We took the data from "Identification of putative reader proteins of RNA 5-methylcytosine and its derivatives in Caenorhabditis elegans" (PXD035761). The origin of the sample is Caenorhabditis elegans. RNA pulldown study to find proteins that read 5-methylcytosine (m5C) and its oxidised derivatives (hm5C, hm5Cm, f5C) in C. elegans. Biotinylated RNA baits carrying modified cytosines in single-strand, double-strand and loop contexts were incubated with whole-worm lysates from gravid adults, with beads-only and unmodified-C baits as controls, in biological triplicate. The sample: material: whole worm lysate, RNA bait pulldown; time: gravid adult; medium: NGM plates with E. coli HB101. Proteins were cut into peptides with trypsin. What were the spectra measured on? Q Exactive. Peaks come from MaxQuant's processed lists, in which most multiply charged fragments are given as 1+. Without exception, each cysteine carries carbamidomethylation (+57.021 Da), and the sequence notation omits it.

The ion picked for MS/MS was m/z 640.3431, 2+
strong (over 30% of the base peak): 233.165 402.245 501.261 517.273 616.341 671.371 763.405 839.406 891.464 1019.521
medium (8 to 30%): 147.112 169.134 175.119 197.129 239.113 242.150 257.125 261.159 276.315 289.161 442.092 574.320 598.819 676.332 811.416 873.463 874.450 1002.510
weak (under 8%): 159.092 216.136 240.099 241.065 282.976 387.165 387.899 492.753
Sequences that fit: {"FLQQFVDIGGR": "99%"}
Mods: none; Precursor mass error: -0.3 ppm; Share of listed intensity explained: 65%; Bonds covered: 8 of 10; Protein match: Uncharacterized helicase C28H8.3 (C28H8.3, Q09475); Protein's organism: Caenorhabditis elegans; Neutral mass: 1278.672 Da; Residues the ladder does not order: F1-L2
Peak identities: y1 175.12, a2 233.17, internal LQ 242.15, internal QQ 257.13, b2 261.16, y3 289.16, y4 402.25, y9-H2O 2+ 501.26, b4 517.27, y6 616.34, b6 763.41, y8-H2O 873.46, y8-NH3 874.45, y8 891.46, y9-NH3 1002.51, y9 1019.52